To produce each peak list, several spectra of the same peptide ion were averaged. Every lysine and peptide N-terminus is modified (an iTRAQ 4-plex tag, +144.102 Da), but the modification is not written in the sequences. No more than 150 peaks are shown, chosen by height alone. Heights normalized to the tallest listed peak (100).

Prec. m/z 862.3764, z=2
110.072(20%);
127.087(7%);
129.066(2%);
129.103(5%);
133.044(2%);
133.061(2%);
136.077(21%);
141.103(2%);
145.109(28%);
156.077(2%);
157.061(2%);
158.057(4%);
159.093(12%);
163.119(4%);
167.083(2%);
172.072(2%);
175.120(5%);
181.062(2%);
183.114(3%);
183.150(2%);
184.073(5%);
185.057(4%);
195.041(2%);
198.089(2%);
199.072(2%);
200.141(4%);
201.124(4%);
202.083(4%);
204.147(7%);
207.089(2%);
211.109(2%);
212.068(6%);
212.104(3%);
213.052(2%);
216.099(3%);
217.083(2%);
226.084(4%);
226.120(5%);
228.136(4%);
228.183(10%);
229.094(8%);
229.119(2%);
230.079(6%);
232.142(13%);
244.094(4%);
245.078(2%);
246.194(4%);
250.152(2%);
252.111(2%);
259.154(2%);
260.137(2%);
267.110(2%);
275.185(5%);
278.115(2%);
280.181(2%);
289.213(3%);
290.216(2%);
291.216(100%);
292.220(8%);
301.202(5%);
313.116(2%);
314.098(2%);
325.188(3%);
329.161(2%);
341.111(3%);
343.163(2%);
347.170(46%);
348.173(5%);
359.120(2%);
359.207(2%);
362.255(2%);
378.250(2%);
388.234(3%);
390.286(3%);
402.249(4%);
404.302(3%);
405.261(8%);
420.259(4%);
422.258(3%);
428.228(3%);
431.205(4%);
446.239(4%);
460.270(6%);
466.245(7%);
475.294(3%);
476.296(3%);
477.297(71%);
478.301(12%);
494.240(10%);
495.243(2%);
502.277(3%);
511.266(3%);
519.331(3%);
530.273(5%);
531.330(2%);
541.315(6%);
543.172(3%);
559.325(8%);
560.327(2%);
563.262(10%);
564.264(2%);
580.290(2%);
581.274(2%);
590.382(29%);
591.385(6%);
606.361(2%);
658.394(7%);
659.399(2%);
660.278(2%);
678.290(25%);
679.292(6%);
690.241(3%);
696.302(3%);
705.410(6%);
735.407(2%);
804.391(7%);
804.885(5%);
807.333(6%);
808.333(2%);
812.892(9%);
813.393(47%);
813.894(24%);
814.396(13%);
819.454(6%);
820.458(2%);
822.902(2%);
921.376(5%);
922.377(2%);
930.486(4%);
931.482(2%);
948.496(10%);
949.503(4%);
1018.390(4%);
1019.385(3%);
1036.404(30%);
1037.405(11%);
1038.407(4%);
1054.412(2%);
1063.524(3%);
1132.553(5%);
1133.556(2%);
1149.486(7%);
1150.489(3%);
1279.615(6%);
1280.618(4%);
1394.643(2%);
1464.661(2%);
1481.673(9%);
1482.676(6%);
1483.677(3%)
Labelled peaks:
- intact tag, 145.109
- imm. W, 159.093
- DI-CO internal, 201.124
- ND-CO internal, 202.083
- a1+, 204.147
- EN-CO internal, 216.099
- DE-CO internal, 217.083
- EN-H2O internal, 226.084
- DI internal, 229.119
- ND internal, 230.079
- b1+, 232.142
- EN internal, 244.094
- DE internal, 245.078
- y1+, 291.216
- y1+ isotope, 292.220
- b2-H2O+, 329.161
- DEN-H2O internal, 341.111
- NDI internal, 343.163
- b2+, 347.170
- b2+ isotope, 348.173
- DEN internal, 359.120
- y2-NH3+, 460.270
- a3+, 466.245
- y2+, 477.297
- y2+ isotope, 478.301
- b3+, 494.240
- b3+ isotope, 495.243
- b4-H3PO4+, 563.262
- b4-H3PO4+ isotope, 564.264
- y3+, 590.382
- y3+ isotope, 591.385
- b5-H3PO4+, 678.290
- b5-H3PO4+ isotope, 679.292
- y4+, 705.410
- b6-H3PO4+, 807.333
- b6-H3PO4+ isotope, 808.333
- precursor-H3PO4++, 813.393
- precursor-H3PO4++ isotope, 813.894
- precursor-H3PO4++ 2nd isotope, 814.396
- y5+, 819.454
- y5+ isotope, 820.458
- b7-H3PO4+, 921.376
- b7-H3PO4+ isotope, 922.377
- y6-H2O+, 930.486
- y6-H2O+ isotope, 931.482
- y6+, 948.496
- y6+ isotope, 949.503
- b8-H3PO4+, 1036.404
- b8-H3PO4+ isotope, 1037.405
- b8-H3PO4+ 2nd isotope, 1038.407
- y7+, 1063.524
- y8-H3PO4+, 1132.553
- y8-H3PO4+ isotope, 1133.556
- b9-H3PO4+, 1149.486
- b9-H3PO4+ isotope, 1150.489
- y9-H3PO4+, 1279.615
- y9-H3PO4+ isotope, 1280.618
- y10-H3PO4+, 1394.643
Top hit: SDFS[Phospho]DENDIWK
Assignment confidence: confident
Modified residues: phosphorylation on S4 | Backbone bonds with an ion: 10 of 10 | Order not shown by the fragments: none

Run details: The sample was obtained from Plasmodium falciparum. Note that fragmentation was by HCD.